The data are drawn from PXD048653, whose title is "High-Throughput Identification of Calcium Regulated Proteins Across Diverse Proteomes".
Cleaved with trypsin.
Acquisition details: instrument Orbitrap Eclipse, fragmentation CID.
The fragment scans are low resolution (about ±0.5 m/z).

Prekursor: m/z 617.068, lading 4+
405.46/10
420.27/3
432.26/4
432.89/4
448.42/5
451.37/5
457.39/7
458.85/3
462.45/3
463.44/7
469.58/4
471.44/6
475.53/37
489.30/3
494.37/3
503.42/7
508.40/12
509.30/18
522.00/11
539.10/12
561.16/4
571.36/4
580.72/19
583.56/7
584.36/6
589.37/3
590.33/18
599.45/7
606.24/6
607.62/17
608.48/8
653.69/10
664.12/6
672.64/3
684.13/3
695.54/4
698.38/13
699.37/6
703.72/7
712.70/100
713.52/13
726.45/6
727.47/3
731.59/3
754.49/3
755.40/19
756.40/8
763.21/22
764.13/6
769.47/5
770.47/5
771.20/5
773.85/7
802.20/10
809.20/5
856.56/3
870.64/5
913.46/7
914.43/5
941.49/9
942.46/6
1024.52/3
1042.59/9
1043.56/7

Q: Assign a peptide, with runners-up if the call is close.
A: [TMTpro]-DYDGWTPLHAAAHW[Dioxidation]GK[TMTpro] (confidence 90%)

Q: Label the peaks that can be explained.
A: y8^3 = 405.46, b1 = 420.27, y1 = 451.37, y10^3 = 475.53, y2 = 508.40, y11^3 = 509.30, b6^2 = 522.00, y7^2 = 539.10, b13^3 = 580.72, y13^3 = 590.33, y8^2 = 607.62, b14^3 = 653.69, b3 = 698.38, b3 13C = 699.37, y10^2 = 712.70, y3 = 726.45, y3 13C = 727.47, b4 = 755.40, b4 13C = 756.40, y11^2 = 763.21, b12^2 = 802.20, b5 = 941.49, b5 13C = 942.46, b6-18 = 1024.52, b6 = 1042.59, b6 13C = 1043.56

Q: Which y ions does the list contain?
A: y1, y2, y3, y7, y8, y10, y11 and y13.